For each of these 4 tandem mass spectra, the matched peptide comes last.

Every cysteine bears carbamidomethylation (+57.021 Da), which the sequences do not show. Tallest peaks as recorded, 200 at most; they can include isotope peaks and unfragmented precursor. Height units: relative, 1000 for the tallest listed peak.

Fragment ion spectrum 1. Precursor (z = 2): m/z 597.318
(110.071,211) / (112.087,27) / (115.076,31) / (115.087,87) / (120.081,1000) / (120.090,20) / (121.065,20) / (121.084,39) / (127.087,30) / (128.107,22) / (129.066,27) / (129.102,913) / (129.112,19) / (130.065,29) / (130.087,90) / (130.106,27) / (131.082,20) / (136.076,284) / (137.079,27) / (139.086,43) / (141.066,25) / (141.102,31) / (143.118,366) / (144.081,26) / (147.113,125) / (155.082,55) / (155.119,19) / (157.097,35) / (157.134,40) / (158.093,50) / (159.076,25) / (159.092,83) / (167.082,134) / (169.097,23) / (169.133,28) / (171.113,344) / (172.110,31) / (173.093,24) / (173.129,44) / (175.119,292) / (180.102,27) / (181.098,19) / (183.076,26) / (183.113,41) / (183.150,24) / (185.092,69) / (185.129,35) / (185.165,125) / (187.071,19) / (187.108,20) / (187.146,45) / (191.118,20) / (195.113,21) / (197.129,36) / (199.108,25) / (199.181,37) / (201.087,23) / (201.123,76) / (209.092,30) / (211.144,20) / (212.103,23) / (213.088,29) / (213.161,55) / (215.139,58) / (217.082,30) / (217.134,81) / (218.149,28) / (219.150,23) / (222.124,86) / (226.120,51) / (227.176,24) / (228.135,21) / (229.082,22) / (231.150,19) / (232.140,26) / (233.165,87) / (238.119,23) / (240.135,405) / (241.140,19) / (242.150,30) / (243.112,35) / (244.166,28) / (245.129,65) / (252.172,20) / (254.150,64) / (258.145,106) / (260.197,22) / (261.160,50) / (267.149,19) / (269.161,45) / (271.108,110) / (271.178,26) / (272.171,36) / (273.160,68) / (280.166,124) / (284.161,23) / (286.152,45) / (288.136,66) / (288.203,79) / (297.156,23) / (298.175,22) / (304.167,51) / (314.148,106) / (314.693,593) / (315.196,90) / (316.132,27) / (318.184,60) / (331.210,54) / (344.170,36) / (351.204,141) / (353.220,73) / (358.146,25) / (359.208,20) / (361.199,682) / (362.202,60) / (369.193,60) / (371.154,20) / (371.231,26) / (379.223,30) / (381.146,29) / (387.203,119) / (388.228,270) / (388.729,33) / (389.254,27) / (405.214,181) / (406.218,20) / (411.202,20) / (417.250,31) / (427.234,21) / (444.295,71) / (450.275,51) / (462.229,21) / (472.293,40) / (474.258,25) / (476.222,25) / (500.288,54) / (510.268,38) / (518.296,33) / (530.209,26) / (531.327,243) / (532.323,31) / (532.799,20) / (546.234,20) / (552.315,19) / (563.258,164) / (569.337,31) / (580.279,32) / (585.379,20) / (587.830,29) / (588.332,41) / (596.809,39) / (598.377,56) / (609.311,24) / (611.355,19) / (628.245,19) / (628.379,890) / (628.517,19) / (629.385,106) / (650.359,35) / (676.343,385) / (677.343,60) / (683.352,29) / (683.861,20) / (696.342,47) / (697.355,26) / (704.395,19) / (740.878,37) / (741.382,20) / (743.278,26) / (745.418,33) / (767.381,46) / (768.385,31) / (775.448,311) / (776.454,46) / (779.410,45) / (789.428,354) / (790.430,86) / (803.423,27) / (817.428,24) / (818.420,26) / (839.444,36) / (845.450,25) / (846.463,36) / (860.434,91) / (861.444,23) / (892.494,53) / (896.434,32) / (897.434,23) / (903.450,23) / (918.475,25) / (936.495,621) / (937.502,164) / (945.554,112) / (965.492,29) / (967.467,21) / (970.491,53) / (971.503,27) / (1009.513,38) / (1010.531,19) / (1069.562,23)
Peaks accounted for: 120.081 [F immonium], 361.199 [y2+], 936.495 [y7+], 240.135 [b2-H2O+], 676.343 [y5+], 789.428 [y6+], 175.119 [y1+], 405.214 [b3+], 937.502 [y7+ M+1], 563.258 [y4+], 387.203 [b3-H2O+], 258.145 [b2+], 790.430 [y6+ M+1], 159.092 [W immonium], 677.343 [y5+ M+1], 362.202 [y2+ M+1], 500.288 [b4-H2O+], 158.093 [y1-NH3+], 121.084 [F immonium M+1], 510.268 [b8++], 344.170 [y2-NH3+], 518.296 [b4+], 112.087 [R-NH3 immonium], 389.254 [int. KFI], 476.222 [y3+], 406.218 [b3+ M+1], 546.234 [y4-NH3+], 532.799 [y8++], 129.112 [R immonium], 241.140 [b2-H2O+ M+1]
Plausible peptides:
1. EKFIISDWR: 0.99
Matched intensity: 32%
Source protein: Protein FAM83A (FAM83A, Q86UY5)

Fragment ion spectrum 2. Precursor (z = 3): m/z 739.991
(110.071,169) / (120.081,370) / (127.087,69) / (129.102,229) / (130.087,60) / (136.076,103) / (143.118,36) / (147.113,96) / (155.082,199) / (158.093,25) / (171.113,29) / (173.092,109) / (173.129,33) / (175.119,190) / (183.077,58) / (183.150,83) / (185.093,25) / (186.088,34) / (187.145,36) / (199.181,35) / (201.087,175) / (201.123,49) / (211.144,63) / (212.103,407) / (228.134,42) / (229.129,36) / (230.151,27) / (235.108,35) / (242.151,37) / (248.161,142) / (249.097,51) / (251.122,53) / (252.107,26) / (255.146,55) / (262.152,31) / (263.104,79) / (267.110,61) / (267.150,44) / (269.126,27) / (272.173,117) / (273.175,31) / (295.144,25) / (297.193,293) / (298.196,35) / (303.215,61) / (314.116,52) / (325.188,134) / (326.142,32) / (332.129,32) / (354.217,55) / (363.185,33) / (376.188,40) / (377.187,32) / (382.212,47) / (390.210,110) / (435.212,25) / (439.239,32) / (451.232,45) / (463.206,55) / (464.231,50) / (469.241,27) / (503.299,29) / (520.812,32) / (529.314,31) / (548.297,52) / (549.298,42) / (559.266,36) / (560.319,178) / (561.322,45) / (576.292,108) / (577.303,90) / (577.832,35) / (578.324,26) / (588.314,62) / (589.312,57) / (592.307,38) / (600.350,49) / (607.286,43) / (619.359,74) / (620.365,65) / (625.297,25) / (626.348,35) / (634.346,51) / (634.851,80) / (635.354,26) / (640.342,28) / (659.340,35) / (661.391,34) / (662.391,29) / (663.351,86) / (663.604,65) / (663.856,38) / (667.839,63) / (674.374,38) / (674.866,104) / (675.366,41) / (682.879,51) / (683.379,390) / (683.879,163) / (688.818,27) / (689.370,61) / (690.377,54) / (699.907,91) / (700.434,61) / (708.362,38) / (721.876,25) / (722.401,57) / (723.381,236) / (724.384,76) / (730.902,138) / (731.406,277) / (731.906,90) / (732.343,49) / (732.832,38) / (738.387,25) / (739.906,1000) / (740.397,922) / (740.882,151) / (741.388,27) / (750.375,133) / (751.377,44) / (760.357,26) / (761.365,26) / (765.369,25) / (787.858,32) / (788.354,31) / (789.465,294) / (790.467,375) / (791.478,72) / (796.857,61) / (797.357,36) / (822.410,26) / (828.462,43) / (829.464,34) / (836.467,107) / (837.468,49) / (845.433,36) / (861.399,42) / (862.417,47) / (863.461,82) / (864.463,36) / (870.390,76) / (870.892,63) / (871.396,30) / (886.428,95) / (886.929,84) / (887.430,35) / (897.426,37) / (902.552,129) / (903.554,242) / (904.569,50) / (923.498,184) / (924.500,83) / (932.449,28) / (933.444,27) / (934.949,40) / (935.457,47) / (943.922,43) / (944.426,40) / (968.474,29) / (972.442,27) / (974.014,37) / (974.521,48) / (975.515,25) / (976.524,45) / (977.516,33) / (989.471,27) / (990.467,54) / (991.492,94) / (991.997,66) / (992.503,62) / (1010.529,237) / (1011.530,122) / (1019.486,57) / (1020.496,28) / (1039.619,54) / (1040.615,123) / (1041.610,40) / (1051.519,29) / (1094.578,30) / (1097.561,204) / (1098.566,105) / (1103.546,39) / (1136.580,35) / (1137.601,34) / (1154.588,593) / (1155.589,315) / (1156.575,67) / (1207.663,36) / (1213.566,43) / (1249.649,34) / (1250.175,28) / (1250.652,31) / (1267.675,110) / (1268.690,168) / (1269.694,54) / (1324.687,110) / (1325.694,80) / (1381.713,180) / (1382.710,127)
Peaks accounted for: 120.081 [F immonium], 129.102 [y1-H2O+], 201.087 [b2+], 110.071 [H immonium], 248.161 [y2+], 173.092 [a2+], 136.076 [Y immonium], 147.113 [y1+], 870.390 [y15++], 870.892 [y15++ M+1], 796.857 [y14++], 130.087 [y1-NH3+], 183.077 [b2-H2O+], 1019.486 [y9+], 314.116 [b3-H2O+], 464.231 [y4+], 943.922 [y16++], 607.286 [y11++], 1213.566 [y11+], 944.426 [y16++ M+1], 708.362 [y6+], 797.357 [y14++ M+1], 363.185 [y3+], 787.858 [y14-H2O++], 332.129 [b3+], 788.354 [y14-H2O++ M+1], 871.396 [y15++ M+2], 1020.496 [y9+ M+1], 932.449 [y8+], 230.151 [y2-H2O+], 688.818 [y12++]
Plausible peptides:
1. EAMFFESYGHSSHMLTDTK: 0.99
Matched intensity: 14%
Source protein: Isoform 3 of Dystonin (DST, Q03001-3)

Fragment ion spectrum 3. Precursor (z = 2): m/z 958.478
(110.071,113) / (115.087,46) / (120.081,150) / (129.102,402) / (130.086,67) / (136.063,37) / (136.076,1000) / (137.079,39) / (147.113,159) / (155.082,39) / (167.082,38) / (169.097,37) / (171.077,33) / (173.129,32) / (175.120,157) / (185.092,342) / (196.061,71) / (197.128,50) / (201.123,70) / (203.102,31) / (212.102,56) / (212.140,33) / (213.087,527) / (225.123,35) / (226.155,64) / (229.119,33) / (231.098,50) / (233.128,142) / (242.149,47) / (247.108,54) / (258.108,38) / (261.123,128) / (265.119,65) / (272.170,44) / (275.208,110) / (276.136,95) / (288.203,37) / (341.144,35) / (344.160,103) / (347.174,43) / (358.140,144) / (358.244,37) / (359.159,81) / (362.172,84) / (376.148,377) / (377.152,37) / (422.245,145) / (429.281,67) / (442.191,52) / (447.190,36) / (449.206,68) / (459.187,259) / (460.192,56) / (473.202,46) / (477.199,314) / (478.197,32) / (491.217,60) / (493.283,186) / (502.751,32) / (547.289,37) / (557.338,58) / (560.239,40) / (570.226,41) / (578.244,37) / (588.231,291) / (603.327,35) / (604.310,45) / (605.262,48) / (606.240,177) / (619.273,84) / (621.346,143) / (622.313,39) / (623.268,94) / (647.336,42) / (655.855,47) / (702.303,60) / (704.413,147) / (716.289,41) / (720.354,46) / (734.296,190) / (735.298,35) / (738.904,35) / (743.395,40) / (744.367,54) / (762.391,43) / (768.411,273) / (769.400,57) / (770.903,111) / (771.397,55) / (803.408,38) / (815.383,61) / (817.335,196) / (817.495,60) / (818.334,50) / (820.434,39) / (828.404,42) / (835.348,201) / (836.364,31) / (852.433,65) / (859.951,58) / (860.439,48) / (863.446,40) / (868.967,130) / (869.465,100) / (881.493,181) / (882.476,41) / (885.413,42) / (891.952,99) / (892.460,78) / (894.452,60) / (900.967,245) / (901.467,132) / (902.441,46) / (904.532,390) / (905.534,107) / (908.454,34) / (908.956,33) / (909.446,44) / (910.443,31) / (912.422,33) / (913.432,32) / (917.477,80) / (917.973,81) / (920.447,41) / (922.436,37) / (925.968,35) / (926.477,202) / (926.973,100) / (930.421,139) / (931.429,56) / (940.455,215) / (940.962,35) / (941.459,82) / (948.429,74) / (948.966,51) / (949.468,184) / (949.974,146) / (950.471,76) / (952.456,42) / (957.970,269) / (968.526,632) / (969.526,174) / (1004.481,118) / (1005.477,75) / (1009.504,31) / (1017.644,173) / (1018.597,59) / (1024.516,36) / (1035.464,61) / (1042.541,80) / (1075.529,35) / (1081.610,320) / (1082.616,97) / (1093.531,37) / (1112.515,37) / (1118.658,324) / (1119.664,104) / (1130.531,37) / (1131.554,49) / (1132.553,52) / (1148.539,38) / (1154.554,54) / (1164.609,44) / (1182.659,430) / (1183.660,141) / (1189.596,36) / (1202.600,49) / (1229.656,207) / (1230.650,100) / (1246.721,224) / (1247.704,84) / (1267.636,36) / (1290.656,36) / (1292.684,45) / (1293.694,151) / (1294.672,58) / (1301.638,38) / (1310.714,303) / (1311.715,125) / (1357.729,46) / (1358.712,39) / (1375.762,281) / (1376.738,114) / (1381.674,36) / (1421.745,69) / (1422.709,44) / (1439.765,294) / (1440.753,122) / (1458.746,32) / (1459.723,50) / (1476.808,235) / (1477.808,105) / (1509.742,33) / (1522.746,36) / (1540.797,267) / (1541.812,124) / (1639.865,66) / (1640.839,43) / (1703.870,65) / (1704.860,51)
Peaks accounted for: 136.076 [Y immonium], 968.526 [y8+], 213.087 [b2+], 1182.659 [y10+], 129.102 [y1-H2O+], 904.532 [y8-CH4SO+], 376.148 [b3+], 185.092 [a2+], 1118.658 [y10-CH4SO+], 1081.610 [y9+], 477.199 [b4+], 1310.714 [y11+], 1439.765 [y12+], 588.231 [b5-H2O+], 1375.762 [y12-CH4SO+], 768.411 [y6+], 1540.797 [y13+], 459.187 [b4-H2O+], 900.967 [y15++], 1476.808 [y13-CH4SO+], 1246.721 [y11-CH4SO+], 926.477 [parent-CH4SO++], 835.348 [b7+], 817.335 [b7-H2O+], 734.296 [b6+], 493.283 [y4+], 949.468 [parent-H2O++], 881.493 [y7+], 606.240 [b5+], 969.526 [y8+ M+1], 147.113 [y1+], 1293.694 [y11-NH3+], 120.081 [F immonium], 704.413 [y6-CH4SO+], 949.974 [parent-H2O++ M+1], 422.245 [y3+], 358.140 [b3-H2O+], 621.346 [y5+], 233.128 [int. PY-CO], 1183.660 [y10+ M+1], 930.421 [b8-H2O+], 901.467 [y15++ M+1], 868.967 [y15-CH4SO++], 261.123 [int. PY], 1311.715 [y11+ M+1], 1541.812 [y13+ M+1], 770.903 [y13++], 275.208 [y2+], 905.534 [y8-CH4SO+ M+1], 1477.808 [y13-CH4SO+ M+1], 1119.664 [y10-CH4SO+ M+1], 344.160 [int. PYT-H2O], 869.465 [y15-CH4SO++ M+1], 926.973 [parent-CH4SO++ M+1], 891.952 [y15-H2O++], 1082.616 [y9+ M+1], 276.136 [int. FQ], 619.273 [int. PYTEQ], 362.172 [int. PYT], 359.159 [int. TEQ], 892.460 [y15-H2O++ M+1], 950.471 [parent-H2O++ M+2], 948.429 [b8+], 201.123 [int. IS], 1421.745 [y12-H2O+], 449.206 [a4+], 130.086 [y1-NH3+], 429.281 [y4-CH4SO+], 1639.865 [y14-CH4SO+], 852.433 [y14++], 265.119 [int. YT], 1703.870 [y14+], 1035.464 [b9+], 491.217 [int. PYTE], 817.495 [y7-CH4SO+], 557.338 [y5-CH4SO+], 460.192 [b4-H2O+ M+1], 931.429 [b8-H2O+ M+1], 247.108 [int. YT-H2O], 1704.860 [y14+ M+1], 231.098 [int. TE], 818.334 [b7-H2O+ M+1], 655.855 [y11++], 604.310 [y5-NH3+], 762.391 [y13-NH3++], 347.174 [int. FQA], 716.289 [b6-H2O+], 820.434 [y14-CH4SO++], 137.079 [Y immonium M+1], 1148.539 [b10+], 258.108 [int. EQ], 578.244 [a5+], 358.244 [y3-CH4SO+], 377.152 [b3+ M+1], 1130.531 [b10-H2O+], 738.904 [y13-CH4SO++], 341.144 [int. TEQ-H2O], 735.298 [b6+ M+1], 173.129 [int. IS-CO], 203.102 [int. TE-CO]
Plausible peptides:
1. DPYTEQTISLFQAM[Oxidation]KK: 0.99
Matched intensity: 73%
Source protein: Plectin (PLEC, Q15149)

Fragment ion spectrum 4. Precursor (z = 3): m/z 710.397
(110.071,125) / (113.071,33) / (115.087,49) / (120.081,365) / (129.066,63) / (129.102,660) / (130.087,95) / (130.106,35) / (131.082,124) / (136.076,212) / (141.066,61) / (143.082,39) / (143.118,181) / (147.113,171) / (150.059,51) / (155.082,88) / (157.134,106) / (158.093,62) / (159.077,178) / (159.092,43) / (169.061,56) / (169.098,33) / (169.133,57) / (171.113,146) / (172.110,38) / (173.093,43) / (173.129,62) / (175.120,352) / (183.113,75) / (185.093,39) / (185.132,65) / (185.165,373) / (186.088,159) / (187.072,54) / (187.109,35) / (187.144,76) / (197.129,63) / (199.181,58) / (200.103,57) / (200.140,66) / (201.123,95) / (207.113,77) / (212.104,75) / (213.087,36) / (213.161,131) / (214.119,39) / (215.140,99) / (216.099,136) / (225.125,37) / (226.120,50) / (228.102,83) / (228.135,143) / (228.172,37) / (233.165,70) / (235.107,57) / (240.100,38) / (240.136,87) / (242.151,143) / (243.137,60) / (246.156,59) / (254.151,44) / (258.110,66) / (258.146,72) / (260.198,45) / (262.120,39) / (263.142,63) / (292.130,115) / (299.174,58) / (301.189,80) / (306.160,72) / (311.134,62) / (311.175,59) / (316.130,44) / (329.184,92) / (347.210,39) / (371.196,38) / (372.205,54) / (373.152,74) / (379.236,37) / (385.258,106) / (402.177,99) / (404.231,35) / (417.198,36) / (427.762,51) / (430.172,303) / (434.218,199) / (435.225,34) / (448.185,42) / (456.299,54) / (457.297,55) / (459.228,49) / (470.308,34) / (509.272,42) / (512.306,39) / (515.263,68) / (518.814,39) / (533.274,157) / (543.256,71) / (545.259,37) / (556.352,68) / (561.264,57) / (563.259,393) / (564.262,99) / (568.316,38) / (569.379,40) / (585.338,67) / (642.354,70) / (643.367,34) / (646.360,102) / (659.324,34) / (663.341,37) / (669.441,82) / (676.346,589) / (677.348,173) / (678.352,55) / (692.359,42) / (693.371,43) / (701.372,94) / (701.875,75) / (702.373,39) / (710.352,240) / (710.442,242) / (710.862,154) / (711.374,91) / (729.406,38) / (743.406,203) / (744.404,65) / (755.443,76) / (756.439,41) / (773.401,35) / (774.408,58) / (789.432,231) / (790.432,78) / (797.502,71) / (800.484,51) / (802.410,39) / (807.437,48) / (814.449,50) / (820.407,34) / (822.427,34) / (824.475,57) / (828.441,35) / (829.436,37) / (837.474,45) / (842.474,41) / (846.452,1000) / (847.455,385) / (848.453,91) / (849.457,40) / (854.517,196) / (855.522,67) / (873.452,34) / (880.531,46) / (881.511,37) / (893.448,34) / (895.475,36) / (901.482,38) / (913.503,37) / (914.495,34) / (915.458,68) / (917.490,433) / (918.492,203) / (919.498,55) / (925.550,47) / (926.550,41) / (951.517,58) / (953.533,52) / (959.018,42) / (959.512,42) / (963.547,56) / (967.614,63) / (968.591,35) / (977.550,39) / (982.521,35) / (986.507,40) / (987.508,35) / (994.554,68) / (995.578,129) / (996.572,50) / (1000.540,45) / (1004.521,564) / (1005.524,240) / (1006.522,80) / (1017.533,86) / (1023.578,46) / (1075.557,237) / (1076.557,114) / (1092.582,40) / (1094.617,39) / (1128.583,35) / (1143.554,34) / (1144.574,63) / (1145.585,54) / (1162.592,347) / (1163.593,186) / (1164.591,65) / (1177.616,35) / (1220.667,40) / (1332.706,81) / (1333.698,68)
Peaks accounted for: 846.452 [y7+], 676.346 [y5+], 1004.521 [y9+], 917.490 [y8+], 563.259 [y4+], 847.455 [y7+ M+1], 185.165 [a2+], 175.120 [y1+], 1162.592 [y11+], 1005.524 [y9+ M+1], 1075.557 [y10+], 789.432 [y6+], 918.492 [y8+ M+1], 434.218 [y3+], 854.517 [b8+], 1163.593 [y11+ M+1], 143.118 [int. GL-CO], 159.077 [int. SA], 677.348 [y5+ M+1], 186.088 [int. QG], 171.113 [int. GL], 242.151 [int. QL], 216.099 [int. SQ], 213.161 [b2+], 131.082 [int. SA-CO], 1076.557 [y10+ M+1], 215.140 [int. LE-CO], 564.262 [y4+ M+1], 201.123 [int. LS], 329.184 [int. SQL], 848.453 [y7+ M+2], 240.136 [int. GLS-H2O], 1332.706 [y13+], 1006.522 [y9+ M+2], 790.432 [y6+ M+1], 183.113 [int. LS-H2O], 306.160 [y2+], 258.146 [int. GLS], 556.352 [b5+], 1333.698 [y13+ M+1], 855.522 [b8+ M+1], 258.110 [int. EQ], 1164.591 [y11+ M+2], 129.066 [int. AG], 1144.574 [y11-H2O+], 158.093 [y1-NH3+], 173.129 [int. LS-CO], 141.066 [int. SA-H2O], 243.137 [int. LE], 299.174 [int. LQG], 678.352 [y5+ M+2], 919.498 [y8+ M+2], 1145.585 [y11-H2O+ M+1], 427.762 [b8++], 959.018 [y18++], 959.512 [y18++ M+1], 986.507 [y9-H2O+], 849.457 [y7+ M+3], 518.814 [b10-H2O++], 240.100 [int. EQ-H2O], 371.196 [int. LEQ], 228.172 [int. VK], 829.436 [y7-NH3+], 225.125 [int. LE-H2O], 545.259 [y4-H2O+], 417.198 [y3-NH3+], 987.508 [y9-H2O+ M+1], 828.441 [y7-H2O+], 659.324 [y5-NH3+], 435.225 [y3+ M+1]
Plausible peptides:
1. LVKSQLQGLSASAGLLEQMR: 0.99
Matched intensity: 52%
Source protein: Laminin subunit alpha-3 (LAMA3, Q16787)

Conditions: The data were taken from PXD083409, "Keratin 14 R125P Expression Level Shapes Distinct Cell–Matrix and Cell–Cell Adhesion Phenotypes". The sample derives from Homo sapiens. Experimental condition: material: integrin adhesion complexes from keratinocytes; time: 72 h culture; extract: DTBP-crosslinked integrin adhesion complex isolation, in-gel trypsin digestion. Protein cleavage by trypsin. Data were collected on Q Exactive HF.